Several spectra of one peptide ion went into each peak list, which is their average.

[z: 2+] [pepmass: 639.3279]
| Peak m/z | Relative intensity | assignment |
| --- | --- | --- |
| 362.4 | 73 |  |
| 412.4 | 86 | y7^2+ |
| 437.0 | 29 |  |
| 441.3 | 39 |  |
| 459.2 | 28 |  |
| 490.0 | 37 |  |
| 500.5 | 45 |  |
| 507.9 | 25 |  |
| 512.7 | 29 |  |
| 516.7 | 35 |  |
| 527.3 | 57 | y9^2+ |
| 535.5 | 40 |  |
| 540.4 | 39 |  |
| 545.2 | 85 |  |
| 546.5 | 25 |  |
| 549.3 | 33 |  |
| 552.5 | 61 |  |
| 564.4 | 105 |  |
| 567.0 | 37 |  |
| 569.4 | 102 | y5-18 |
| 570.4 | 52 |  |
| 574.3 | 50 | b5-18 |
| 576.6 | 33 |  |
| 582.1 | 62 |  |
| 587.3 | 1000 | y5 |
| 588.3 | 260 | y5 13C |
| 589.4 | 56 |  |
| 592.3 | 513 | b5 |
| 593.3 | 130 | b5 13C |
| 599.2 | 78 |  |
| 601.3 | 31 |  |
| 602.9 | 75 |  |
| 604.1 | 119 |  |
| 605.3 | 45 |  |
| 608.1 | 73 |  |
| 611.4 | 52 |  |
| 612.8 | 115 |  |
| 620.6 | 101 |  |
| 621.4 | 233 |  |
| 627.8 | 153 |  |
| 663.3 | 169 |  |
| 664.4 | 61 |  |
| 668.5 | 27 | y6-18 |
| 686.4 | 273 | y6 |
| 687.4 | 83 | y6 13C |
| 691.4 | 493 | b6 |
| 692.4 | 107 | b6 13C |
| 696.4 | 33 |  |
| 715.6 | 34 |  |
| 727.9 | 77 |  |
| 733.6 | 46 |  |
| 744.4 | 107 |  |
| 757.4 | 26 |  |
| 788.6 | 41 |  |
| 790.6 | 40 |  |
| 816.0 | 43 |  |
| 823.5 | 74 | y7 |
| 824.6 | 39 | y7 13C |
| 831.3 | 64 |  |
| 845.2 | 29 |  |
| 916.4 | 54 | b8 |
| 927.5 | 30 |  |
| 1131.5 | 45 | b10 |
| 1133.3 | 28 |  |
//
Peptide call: Q(pyro)LTEHVPQSQK
Confidence in the match: confident, 99%
Matched intensity: 54% | Cleavages seen: 6 of 10 | Species: Schizosaccharomyces pombe | Order not fixed by the main ion series: Q1-L2, T3-E4, P7-Q8, S9-Q10

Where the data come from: The sample analysed here came from Schizosaccharomyces pombe. Fragmented using CID. Fragments were measured at unit resolution, so match them within 0.5 m/z.